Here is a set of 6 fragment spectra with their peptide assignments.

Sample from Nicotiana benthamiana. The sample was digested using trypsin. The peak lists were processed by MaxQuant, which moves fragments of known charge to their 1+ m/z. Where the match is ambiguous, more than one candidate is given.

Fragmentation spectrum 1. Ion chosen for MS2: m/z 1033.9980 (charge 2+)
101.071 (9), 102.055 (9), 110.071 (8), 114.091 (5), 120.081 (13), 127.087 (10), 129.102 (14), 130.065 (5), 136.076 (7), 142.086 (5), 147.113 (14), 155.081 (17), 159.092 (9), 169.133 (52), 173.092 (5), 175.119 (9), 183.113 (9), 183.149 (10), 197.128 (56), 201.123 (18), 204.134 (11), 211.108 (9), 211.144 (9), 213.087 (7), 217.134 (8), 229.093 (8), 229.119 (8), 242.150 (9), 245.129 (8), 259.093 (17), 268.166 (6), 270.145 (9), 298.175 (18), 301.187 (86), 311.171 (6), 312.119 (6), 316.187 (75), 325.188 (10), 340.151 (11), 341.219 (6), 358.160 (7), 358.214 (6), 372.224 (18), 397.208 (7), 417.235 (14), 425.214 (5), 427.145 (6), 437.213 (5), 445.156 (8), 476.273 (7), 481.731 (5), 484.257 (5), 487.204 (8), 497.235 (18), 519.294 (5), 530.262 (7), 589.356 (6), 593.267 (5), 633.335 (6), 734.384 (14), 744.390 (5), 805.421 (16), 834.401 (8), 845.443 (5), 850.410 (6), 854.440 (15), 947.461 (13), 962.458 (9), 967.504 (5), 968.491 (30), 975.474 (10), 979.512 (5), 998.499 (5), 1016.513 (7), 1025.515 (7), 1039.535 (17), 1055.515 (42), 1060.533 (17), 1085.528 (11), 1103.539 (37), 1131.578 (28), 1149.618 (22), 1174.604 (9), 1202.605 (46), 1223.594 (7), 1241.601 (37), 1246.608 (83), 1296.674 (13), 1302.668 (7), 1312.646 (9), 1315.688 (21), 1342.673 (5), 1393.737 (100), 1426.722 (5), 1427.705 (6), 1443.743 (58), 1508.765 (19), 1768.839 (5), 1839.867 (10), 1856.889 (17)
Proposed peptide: EVEEADPFGLDQFLTEVK with an M+1 precursor (very likely)
Molecular formula: C93H140N20O33 | Monoisotopic mass: 2064.9892 Da | Cleavages seen: 11 of 17 | Residues the ladder does not order: E1-V2, G9-L10, D11-F13, T15-V17
Assignments: 147.113 [y1] | 476.273 [y4] | 589.356 [y5] | 979.512 [y8] | 1149.618 [y10] | 1296.674 [y11] | 1393.737 [y12] | 1508.765 [y13] | 229.119 [b2] | 358.160 [b3] | 487.204 [b4] | 129.102 [y1-18] | 211.108 [b2-18] | 340.151 [b3-18] | 102.055 [a1] | 201.123 [a2] | 101.071 [immonium Q] | 120.081 [immonium F]

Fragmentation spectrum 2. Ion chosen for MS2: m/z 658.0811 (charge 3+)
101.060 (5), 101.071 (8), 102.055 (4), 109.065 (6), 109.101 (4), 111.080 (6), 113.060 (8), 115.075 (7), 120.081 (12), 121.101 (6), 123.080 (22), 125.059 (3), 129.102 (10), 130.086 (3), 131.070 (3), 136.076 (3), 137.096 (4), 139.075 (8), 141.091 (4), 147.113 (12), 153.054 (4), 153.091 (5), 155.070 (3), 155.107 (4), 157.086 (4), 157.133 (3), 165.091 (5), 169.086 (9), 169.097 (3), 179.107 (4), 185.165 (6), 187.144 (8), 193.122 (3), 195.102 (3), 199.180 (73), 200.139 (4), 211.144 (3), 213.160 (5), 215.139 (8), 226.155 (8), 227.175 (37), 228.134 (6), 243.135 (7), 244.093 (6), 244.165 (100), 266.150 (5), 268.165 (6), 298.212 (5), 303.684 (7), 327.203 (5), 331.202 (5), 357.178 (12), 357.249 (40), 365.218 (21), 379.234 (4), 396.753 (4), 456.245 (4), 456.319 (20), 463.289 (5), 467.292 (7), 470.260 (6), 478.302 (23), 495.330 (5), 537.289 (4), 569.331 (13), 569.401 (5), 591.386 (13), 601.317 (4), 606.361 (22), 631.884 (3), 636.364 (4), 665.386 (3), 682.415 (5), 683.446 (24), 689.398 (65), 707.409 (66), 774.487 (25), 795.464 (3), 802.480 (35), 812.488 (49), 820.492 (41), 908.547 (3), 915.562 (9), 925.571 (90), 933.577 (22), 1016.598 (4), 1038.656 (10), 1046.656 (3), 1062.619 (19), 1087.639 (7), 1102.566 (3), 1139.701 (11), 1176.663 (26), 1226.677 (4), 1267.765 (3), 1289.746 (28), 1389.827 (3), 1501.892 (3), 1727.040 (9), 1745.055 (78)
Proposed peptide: LLPPAVLQTILENIVLPK with an M+1 precursor (near certain)
Molecular formula: C94H163N21O24 | Monoisotopic mass: 1970.2180 Da | Cleavages seen: 13 of 17 | Residues the ladder does not order: P3-V6
Assignments: 147.113 [y1] | 244.165 [y2] | 357.249 [y3] | 456.319 [y4] | 569.401 [y5] | 683.446 [y6] | 812.488 [y7] | 925.571 [y8] | 463.289 [y8^2] | 1038.656 [y9] | 1139.701 [y10] | 1267.765 [y11] | 1745.055 [y16] | 227.175 [b2] | 591.386 [b6] | 933.577 [b9] | 1046.656 [b10] | 129.102 [y1-18] | 130.086 [y1-17] | 226.155 [y2-18] | 795.464 [y7-17] | 908.547 [y8-17] | 682.415 [y12-17^2] | 1727.040 [y16-18] | 915.562 [b9-18] | 199.180 [a2] | 169.097 [internal PA] | 185.165 [internal VL-28] | 187.144 [internal TI-28] | 200.139 [internal NI-28] | 211.144 [internal LP] | 213.160 [internal VL] | 215.139 [internal TI] | 228.134 [internal NI] | 243.135 [internal LE] | 244.093 [internal EN] | 266.150 [internal PPA] | 268.165 [internal PAV] | 327.203 [internal NIV] | 357.178 [internal LEN] | 365.218 [internal PPAV] | 379.234 [internal LPPA] | 456.245 [internal ENIV] | 470.260 [internal ILEN] | 478.302 [internal PPAVL] | 606.361 [internal PPAVLQ] | 101.071 [immonium Q] | 102.055 [immonium E]

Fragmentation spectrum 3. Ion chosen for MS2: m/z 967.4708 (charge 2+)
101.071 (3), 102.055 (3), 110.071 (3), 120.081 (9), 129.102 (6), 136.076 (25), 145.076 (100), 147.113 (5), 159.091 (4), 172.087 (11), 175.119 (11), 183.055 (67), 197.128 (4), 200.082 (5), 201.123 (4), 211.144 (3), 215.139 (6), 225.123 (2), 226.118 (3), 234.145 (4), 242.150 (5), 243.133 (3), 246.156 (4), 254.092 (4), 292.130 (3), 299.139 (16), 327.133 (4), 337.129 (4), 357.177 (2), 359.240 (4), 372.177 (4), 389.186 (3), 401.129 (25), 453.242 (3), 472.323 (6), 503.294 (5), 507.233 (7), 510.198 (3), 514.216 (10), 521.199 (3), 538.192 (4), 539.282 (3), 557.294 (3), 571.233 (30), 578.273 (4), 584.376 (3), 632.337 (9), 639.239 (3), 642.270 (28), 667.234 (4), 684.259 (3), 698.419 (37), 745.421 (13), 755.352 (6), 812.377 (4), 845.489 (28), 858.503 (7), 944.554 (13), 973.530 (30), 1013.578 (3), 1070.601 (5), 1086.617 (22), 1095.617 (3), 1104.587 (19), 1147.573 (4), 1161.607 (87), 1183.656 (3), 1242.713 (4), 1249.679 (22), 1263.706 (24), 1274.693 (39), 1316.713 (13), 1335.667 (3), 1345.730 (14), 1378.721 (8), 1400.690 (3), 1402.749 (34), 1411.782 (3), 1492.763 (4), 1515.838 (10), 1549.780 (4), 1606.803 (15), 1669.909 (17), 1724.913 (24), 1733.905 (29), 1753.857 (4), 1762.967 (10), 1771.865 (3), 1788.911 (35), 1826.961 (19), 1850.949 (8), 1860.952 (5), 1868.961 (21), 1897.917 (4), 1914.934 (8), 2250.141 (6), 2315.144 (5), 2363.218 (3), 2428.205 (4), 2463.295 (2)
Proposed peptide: YYGGNEYIDIIENLTR with an M+1 precursor (near certain)
Molecular formula: C87H129N21O29 | Monoisotopic mass: 1931.9265 Da | Cleavages seen: 12 of 15 | Residues the ladder does not order: N13-T15
Assignments: 175.119 [y1] | 503.294 [y4] | 632.337 [y5] | 745.421 [y6] | 858.503 [y7] | 973.530 [y8] | 1086.617 [y9] | 1249.679 [y10] | 1378.721 [y11] | 1492.763 [y12] | 1549.780 [y13] | 1606.803 [y14] | 327.133 [b2] | 684.259 [b6] | 538.192 [b5-17] | 667.234 [b6-17] | 299.139 [a2] | 102.055 [immonium E] | 136.076 [immonium Y]

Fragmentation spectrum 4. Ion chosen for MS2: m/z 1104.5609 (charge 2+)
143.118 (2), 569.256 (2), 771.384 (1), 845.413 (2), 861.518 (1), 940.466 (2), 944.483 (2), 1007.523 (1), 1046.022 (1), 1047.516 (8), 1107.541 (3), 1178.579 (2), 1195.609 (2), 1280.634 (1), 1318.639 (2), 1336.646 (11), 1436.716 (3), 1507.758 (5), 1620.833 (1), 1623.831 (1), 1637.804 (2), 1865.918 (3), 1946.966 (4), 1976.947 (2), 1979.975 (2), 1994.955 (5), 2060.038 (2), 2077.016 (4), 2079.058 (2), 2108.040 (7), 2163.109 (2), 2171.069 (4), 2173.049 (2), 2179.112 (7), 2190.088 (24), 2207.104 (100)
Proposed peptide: ENETLLAVGTAYVQGEDVAAR with an M+2 precursor (very likely)
Molecular formula: C94H152N26O35 | Monoisotopic mass: 2205.0913 Da | Cleavages seen: 7 of 20 | Residues the ladder does not order: N2-A7, G9-T10, Q14-R21
Assignments: 845.413 [y8] | 944.483 [y9] | 1107.541 [y10] | 1178.579 [y11] | 1336.646 [y13] | 2077.016 [y20] | 771.384 [b7] | 1318.639 [y13-18] | 2060.038 [y20-17] | 569.256 [b5-18]

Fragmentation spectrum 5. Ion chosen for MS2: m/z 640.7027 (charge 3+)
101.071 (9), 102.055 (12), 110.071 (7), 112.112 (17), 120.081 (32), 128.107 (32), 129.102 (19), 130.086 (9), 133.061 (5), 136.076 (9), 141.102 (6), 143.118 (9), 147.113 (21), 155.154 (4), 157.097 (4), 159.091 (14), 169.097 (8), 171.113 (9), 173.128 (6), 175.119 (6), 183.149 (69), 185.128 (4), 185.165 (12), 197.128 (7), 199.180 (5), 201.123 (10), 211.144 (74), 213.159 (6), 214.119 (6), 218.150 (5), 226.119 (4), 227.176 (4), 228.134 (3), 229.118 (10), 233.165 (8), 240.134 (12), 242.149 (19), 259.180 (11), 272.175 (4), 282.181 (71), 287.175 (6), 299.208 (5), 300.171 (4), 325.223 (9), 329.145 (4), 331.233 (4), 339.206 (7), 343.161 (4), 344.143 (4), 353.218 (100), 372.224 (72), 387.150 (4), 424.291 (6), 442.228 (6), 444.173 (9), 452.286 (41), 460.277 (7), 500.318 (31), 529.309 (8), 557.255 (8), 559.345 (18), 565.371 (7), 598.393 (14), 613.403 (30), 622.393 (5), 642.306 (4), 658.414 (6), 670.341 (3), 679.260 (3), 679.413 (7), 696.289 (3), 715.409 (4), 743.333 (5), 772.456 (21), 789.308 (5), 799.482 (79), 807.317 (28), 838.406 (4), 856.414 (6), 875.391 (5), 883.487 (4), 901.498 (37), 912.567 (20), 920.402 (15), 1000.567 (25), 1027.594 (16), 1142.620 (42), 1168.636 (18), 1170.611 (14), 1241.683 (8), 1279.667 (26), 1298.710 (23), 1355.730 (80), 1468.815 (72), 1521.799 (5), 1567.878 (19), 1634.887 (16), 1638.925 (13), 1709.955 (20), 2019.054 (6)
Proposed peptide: (+26)-LAAAVLGGVDDIWIKPGAK (very likely)
Monoisotopic mass: 1919.0880 Da | Precursor mass error: -0.9 ppm | Cleavages seen: 16 of 18 | Residues the ladder does not order: L1-A2, P16-G17
Assignments: 147.113 [y1] | 218.150 [y2] | 372.224 [y4] | 500.318 [y5] | 613.403 [y6] | 799.482 [y7] | 912.567 [y8] | 1027.594 [y9] | 1142.620 [y10] | 1241.683 [y11] | 1298.710 [y12] | 1355.730 [y13] | 1468.815 [y14] | 1567.878 [y15] | 1638.925 [y16] | 1709.955 [y17] | 211.144 [b2] | 282.181 [b3] | 353.218 [b4] | 452.286 [b5] | 565.371 [b6] | 622.393 [b7] | 679.413 [b8] | 129.102 [y1-18] | 130.086 [y1-17] | 201.123 [y2-17] | 242.149 [y5-17^2] | 112.112 [a1] | 183.149 [a2] | 325.223 [a4] | 424.291 [a5] | 143.118 [internal AV-28] | 157.097 [internal GV] | 171.113 [internal AV] | 185.165 [internal VL-28] | 213.159 [internal VL] | 214.119 [internal AAA] | 226.119 [internal PGA] | 228.134 [internal LGG] | 229.118 [internal DI] | 272.175 [internal IW-28] | 300.171 [internal IW] | 329.145 [internal GGVD] | 344.143 [internal DDI] | 387.150 [internal GVDD] | 159.091 [immonium W]

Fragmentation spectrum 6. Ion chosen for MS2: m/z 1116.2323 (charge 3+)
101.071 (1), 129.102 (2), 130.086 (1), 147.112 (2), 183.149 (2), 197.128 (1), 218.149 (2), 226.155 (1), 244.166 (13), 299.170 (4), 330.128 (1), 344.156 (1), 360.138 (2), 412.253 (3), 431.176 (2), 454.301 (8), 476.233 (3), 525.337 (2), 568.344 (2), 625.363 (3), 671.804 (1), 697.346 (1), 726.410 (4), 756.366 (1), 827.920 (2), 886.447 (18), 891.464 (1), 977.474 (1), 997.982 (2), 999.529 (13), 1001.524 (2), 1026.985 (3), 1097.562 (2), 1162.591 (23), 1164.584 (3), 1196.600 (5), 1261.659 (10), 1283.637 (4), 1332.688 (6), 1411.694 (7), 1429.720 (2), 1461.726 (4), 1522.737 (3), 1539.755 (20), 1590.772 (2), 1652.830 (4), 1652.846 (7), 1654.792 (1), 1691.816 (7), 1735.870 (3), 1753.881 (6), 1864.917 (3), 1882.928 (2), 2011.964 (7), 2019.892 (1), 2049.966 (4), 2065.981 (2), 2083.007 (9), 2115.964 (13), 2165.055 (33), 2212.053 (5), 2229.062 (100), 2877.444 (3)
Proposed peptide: ALNILQSTHM(ox)ASQQITEEAVYLC(cam)TGNPLPK with an M+3 precursor (near certain)
Molecular formula: C144H235N39O48S2 | Monoisotopic mass: 3342.6588 Da | Cleavages seen: 21 of 29 | Residues the ladder does not order: A1-N3, Q6-A11, P27-L28
Assignments: 147.112 [y1] | 244.166 [y2] | 454.301 [y4] | 568.344 [y5] | 625.363 [y6] | 726.410 [y7] | 886.447 [y8] | 999.529 [y9] | 1162.591 [y10] | 1261.659 [y11] | 1332.688 [y12] | 1461.726 [y13] | 1590.772 [y14] | 1691.816 [y15] | 299.170 [b3] | 412.253 [b4] | 525.337 [b5] | 1196.600 [b11] | 1283.637 [b12] | 1411.694 [b13] | 1539.755 [b14] | 1652.846 [b15] | 1753.881 [b16] | 1882.928 [b17] | 2011.964 [b18] | 2083.007 [b19] | 129.102 [y1-18] | 130.086 [y1-17] | 226.155 [y2-18] | 697.346 [b13-18^2] | 1522.737 [b14-17] | 1735.870 [b16-18] | 1864.917 [b17-18] | 997.982 [b18-17^2] | 2065.981 [b19-17] | 2165.055 [b20-17] | 330.128 [internal EEA] | 344.156 [internal SQQ] | 360.138 [internal TEE] | 431.176 [internal TEEA] | 101.071 [immonium Q]